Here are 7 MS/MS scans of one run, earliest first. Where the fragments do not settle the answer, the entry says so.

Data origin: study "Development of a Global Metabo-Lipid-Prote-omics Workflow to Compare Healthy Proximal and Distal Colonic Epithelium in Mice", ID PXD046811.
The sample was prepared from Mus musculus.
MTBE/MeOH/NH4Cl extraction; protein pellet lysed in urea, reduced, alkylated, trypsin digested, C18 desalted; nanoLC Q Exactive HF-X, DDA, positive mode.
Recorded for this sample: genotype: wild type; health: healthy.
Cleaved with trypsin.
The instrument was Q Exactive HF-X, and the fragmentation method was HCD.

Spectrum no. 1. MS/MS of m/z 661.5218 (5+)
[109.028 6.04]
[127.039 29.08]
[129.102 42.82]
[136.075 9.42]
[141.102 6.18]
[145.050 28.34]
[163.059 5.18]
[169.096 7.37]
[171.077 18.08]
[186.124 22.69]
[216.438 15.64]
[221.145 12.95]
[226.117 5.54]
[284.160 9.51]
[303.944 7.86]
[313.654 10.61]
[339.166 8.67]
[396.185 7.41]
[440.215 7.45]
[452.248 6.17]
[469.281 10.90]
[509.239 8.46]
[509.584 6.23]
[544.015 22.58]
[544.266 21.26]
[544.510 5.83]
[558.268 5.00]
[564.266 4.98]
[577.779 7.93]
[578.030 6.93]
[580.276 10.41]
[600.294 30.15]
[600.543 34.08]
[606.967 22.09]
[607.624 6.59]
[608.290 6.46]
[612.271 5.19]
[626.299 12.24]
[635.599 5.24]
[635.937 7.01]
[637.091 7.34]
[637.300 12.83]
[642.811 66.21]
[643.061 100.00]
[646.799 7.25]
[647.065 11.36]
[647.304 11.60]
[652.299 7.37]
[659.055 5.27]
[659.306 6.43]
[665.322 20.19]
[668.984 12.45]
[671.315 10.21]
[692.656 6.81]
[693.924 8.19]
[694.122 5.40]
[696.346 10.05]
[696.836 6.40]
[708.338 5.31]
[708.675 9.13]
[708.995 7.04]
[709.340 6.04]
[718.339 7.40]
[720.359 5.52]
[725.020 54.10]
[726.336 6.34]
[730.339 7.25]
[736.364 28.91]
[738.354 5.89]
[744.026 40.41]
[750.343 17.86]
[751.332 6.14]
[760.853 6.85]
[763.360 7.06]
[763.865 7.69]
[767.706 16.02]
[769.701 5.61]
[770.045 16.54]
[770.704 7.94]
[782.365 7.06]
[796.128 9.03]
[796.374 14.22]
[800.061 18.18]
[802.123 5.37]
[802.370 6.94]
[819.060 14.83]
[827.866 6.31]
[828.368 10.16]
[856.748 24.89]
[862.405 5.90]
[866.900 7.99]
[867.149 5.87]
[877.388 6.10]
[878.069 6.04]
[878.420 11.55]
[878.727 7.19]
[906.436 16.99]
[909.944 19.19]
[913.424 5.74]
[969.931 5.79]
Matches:
1. VGP[+15.9949]P[+15.9949]GPAGAP[+15.9949]GPAGPAGEP[+15.9949]GKEGPP[+15.9949]GLRGDP[+15.9949]GSHGR | outside chance, 35%
Neutral mass: 3302.573 Da
Fragment matches:
mz,ion
626.30,y6+
313.65,y6++
696.35,y14++
760.85,y15++
909.94,y18++
606.97,y18+++
668.98,y20+++
692.66,y21+++
725.02,y22+++
744.03,y23+++
767.71,y24+++
800.06,y25+++
819.06,y26+++
856.75,y27+++
440.22,b5+
665.32,b8+
736.36,b9+
906.44,b11+
608.29,y6-H2O+
659.31,y13-NH3++
647.30,b8-H2O+
718.34,b9-H2O+
129.10,a2+
226.12,internal GPA
284.16,internal P[+15.9949]GL
339.17,internal P[+15.9949]GPA
396.19,internal P[+15.9949]GPAG
509.24,internal P[+15.9949]P[+15.9949]GPAG

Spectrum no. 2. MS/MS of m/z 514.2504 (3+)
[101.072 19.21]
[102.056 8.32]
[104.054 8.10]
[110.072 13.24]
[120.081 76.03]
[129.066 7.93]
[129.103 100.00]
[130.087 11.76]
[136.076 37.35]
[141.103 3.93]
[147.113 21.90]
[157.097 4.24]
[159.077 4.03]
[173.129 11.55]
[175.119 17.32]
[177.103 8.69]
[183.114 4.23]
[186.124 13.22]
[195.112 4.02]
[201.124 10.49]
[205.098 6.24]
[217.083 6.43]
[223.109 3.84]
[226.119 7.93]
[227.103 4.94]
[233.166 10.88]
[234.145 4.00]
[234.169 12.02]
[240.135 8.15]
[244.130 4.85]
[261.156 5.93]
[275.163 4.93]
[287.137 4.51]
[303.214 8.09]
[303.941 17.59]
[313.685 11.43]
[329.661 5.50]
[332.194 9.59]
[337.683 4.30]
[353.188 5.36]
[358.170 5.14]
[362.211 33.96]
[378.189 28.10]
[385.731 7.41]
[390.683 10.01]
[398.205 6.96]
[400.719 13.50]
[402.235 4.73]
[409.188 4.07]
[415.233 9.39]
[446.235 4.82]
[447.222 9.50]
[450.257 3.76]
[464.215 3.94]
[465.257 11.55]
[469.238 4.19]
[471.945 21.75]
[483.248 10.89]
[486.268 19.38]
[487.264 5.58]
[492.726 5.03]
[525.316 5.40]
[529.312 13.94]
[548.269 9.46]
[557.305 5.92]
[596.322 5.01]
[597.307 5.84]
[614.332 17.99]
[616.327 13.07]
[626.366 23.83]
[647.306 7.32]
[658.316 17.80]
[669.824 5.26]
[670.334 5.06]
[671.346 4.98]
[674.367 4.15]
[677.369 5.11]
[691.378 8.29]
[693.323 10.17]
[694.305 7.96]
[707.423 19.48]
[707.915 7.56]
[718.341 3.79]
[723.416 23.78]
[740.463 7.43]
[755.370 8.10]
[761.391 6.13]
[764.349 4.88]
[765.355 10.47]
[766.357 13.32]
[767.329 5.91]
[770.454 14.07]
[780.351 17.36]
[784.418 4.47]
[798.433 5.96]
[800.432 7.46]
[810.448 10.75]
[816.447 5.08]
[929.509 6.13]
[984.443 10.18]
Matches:
1. KTGQAAGFS[-18.0106]YTDANK | favoured, 75%
2. KTGQAAGFSYT[-18.0106]DANK | outside chance, 5%
Neutral mass: 1539.729 Da
Fragment matches (first sequence):
mz,ion
147.11,y1+
261.16,y2+
332.19,y3+
447.22,y4+
548.27,y5+
780.35,y7+
390.68,y7++
464.22,y8++
984.44,y9+
492.73,y9++
415.23,b4+
486.27,b5+
557.31,b6+
614.33,b7+
761.39,b8+
129.10,y1-H2O+
130.09,y1-NH3+
244.13,y2-NH3+
693.32,y6-H2O+
694.31,y6-NH3+
398.21,b4-NH3+
469.24,b5-NH3+
596.32,b7-H2O+
529.31,a6+
287.14,internal TGQ
358.17,internal TGQA
101.07,immonium Q
120.08,immonium F
136.08,immonium Y

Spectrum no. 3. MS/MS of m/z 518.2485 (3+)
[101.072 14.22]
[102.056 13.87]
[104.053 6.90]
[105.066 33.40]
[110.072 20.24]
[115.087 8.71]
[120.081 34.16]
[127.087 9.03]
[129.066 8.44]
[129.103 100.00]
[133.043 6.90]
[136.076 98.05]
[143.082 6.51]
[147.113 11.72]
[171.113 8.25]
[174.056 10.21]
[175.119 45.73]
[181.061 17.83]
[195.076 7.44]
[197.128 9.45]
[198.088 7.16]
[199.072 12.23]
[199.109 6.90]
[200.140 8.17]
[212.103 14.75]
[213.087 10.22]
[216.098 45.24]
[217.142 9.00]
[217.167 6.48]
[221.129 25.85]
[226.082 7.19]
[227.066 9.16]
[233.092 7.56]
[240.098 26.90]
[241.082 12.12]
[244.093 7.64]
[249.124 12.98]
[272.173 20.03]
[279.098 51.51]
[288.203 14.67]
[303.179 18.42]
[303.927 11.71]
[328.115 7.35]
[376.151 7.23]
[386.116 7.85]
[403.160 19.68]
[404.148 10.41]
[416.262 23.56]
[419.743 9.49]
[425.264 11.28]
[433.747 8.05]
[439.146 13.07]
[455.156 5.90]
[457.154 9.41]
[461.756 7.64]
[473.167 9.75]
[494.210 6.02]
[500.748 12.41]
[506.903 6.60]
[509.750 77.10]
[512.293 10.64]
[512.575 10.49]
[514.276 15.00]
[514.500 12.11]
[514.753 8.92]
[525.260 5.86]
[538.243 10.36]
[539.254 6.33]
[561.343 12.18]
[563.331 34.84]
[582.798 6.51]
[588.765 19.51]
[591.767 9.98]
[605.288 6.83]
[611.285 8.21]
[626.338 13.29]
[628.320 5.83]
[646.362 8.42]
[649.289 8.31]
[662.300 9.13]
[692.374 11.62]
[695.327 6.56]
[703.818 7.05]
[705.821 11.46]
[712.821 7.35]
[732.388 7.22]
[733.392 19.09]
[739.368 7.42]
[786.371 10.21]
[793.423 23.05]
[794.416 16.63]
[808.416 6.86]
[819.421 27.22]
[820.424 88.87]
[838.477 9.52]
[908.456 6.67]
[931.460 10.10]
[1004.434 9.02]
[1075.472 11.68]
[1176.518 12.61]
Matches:
1. KTFTAW[+31.9898]C[+57.0215]NSHLR | probable, 90%
Matched intensity: 17%
Neutral mass: 1551.724 Da
Stretches of unproven order: none
Fragment matches:
mz,ion
175.12,y1+
288.20,y2+
425.26,y3+
512.29,y4+
626.34,y5+
786.37,y6+
1004.43,y7+
1075.47,y8+
538.24,y8++
1176.52,y9+
588.77,y9++
662.30,y10++
712.82,y11++
494.21,y7-NH3++
703.82,y11-H2O++
512.58,precursor-NH3+++
110.07,immonium H
120.08,immonium F
133.04,immonium C(cam)

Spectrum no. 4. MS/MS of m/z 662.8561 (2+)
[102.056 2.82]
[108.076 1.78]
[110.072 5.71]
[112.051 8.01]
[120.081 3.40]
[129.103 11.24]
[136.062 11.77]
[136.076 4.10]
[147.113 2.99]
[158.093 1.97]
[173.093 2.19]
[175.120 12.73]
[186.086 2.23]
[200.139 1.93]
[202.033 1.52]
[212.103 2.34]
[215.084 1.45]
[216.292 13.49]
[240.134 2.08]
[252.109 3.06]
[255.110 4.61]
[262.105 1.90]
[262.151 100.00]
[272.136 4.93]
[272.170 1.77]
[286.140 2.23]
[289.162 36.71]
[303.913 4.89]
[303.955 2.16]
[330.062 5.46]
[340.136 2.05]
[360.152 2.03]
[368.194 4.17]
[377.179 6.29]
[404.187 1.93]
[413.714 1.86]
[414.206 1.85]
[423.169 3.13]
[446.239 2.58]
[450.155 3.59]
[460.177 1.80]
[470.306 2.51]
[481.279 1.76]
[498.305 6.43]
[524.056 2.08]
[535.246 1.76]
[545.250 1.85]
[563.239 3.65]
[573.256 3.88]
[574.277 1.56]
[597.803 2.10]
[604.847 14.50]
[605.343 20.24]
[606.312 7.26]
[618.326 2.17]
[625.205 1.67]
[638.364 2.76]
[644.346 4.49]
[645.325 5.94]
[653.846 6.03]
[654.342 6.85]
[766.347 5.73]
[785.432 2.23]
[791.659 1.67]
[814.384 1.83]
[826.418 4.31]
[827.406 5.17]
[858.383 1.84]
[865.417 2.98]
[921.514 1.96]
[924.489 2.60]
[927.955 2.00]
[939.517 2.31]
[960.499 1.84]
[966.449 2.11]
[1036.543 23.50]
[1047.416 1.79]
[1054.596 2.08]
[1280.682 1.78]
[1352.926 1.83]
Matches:
1. DRLLPPTQN[+0.9840]NR | secure, 99%
Matched intensity: 30%
Neutral mass: 1323.698 Da
Stretches of unproven order: P5-Q8
Fragment matches:
mz,ion
175.12,y1+
289.16,y2+
404.19,y3+
827.41,y7+
414.21,y7++
605.34,y10++
272.14,b2+
498.31,b4+
921.51,b8+
1036.54,b9+
158.09,y1-NH3+
255.11,b2-NH3+
368.19,b3-NH3+
481.28,b4-NH3+
653.85,precursor-H2O++
654.34,precursor-NH3++

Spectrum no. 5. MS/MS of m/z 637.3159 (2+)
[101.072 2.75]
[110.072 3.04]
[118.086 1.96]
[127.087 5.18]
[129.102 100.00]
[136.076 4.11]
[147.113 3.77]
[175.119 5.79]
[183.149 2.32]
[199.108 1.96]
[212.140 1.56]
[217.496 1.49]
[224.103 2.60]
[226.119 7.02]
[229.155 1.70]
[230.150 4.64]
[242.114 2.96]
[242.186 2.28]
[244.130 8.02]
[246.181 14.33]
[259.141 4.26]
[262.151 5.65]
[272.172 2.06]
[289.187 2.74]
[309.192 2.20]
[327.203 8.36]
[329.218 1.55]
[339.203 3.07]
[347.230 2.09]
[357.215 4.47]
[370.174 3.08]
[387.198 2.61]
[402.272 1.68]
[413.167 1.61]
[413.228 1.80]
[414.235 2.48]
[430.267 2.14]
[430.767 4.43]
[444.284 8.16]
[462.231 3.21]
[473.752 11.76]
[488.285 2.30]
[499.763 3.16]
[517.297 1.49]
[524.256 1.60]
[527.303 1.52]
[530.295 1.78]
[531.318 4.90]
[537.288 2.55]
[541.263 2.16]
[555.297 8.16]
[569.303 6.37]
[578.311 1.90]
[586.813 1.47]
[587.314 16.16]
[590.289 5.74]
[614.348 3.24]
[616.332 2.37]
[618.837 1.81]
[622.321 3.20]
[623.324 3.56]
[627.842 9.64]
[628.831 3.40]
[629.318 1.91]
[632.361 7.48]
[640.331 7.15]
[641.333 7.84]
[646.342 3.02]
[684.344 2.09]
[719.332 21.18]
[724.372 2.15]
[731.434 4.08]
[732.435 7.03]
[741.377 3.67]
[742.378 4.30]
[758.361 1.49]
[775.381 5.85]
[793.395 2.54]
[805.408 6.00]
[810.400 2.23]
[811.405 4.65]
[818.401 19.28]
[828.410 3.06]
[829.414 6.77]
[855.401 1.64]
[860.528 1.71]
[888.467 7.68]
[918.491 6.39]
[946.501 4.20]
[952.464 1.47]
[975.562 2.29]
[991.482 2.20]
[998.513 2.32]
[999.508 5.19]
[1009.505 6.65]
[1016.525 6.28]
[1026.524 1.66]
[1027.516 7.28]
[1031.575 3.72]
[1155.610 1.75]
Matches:
1. C[+39.9949]AIKVEQSAER | favoured, 75%
Neutral mass: 1272.617 Da
Fragment matches:
mz,ion
175.12,y1+
462.23,y4+
590.29,y5+
719.33,y6+
818.40,y7+
946.50,y8+
473.75,y8++
530.30,y9++
555.30,b5+
684.34,b6+
537.29,b5-H2O+
952.46,b9-H2O+
527.30,a5+
101.07,immonium Q

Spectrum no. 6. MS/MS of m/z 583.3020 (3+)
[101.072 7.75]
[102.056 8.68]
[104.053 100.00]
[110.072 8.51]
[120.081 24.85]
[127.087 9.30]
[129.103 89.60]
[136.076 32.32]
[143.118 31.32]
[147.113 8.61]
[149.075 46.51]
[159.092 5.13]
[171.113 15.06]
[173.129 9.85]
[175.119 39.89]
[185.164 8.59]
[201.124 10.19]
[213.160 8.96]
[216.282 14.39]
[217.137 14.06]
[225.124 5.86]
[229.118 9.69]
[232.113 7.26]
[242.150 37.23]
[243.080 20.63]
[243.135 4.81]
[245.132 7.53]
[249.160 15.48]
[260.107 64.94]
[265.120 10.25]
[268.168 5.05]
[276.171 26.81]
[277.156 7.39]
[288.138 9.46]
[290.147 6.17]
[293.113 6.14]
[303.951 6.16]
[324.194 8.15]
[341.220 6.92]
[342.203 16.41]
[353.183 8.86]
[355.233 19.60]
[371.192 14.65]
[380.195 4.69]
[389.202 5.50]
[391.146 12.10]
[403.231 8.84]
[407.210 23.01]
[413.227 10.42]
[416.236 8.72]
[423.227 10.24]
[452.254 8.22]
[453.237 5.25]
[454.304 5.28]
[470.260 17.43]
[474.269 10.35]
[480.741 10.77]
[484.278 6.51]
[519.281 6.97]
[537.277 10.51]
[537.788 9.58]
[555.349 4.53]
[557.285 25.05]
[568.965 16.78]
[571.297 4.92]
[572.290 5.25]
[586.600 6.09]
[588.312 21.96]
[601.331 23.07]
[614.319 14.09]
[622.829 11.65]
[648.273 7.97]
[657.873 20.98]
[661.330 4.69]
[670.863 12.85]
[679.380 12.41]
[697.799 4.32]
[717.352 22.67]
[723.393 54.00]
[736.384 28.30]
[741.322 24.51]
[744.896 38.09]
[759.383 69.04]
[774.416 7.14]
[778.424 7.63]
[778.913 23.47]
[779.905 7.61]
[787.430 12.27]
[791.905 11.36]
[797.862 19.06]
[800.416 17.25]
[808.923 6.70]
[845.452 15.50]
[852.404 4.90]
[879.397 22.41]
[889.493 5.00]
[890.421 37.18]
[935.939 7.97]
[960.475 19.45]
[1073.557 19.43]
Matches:
1. MQMLK[+43.0058]LDKENAIDR | uncertain, 45%
2. MQMLK[+43.0058]LDKENALDR | uncertain, 45%
Neutral mass: 1746.884 Da
Fragment matches (first sequence):
mz,ion
175.12,y1+
290.15,y2+
403.23,y3+
474.27,y4+
588.31,y5+
717.35,y6+
845.45,y7+
423.23,y7++
960.48,y8+
480.74,y8++
1073.56,y9+
537.28,y9++
622.83,y10++
679.38,y11++
744.90,y12++
808.92,y13++
260.11,b2+
391.15,b3+
614.32,y10-NH3++
670.86,y11-NH3++
736.38,y12-NH3++
800.42,y13-NH3++
243.08,b2-NH3+
572.29,b9-NH3++
232.11,a2+
416.24,internal MLK[+43.0058]
101.07,immonium Q
102.06,immonium E
104.05,immonium M

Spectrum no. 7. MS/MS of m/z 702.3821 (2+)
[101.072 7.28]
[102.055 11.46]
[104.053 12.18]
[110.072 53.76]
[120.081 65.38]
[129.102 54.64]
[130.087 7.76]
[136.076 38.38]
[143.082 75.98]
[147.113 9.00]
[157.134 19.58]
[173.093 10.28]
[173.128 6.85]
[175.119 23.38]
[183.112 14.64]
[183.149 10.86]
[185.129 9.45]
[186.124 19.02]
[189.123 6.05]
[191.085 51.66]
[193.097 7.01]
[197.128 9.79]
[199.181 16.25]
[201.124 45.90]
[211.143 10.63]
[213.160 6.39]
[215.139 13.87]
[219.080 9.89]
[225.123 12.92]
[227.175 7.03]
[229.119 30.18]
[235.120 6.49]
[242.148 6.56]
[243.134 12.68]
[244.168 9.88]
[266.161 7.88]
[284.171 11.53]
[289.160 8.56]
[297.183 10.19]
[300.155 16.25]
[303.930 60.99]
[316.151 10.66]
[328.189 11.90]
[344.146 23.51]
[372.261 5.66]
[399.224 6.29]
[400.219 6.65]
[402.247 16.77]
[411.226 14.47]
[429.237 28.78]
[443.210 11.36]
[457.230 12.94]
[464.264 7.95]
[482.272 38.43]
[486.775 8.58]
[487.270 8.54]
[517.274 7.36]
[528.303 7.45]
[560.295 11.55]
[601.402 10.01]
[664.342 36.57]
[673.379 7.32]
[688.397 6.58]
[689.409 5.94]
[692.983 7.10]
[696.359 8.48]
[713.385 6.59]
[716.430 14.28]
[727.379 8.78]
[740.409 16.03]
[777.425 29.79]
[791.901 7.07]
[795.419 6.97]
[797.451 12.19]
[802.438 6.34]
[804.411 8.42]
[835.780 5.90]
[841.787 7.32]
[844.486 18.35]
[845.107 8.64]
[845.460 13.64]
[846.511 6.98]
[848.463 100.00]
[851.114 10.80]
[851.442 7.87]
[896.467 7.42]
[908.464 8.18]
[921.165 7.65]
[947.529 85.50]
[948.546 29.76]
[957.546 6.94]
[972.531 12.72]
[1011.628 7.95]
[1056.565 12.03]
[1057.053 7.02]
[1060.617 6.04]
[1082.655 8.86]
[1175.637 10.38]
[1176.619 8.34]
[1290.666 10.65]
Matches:
1. LDN[+0.9840]LVAIFDINR | secure, 99%
Matched intensity: 34%
Neutral mass: 1402.750 Da
Stretches of unproven order: none
Fragment matches:
mz,ion
175.12,y1+
289.16,y2+
402.25,y3+
517.27,y4+
664.34,y5+
777.43,y6+
848.46,y7+
947.53,y8+
1060.62,y9+
1175.64,y10+
1290.67,y11+
229.12,b2+
344.15,b3+
457.23,b4+
201.12,a2+
316.15,a3+
429.24,a4+
328.19,internal N[+0.9840]LV
399.22,internal N[+0.9840]LVA
120.08,immonium F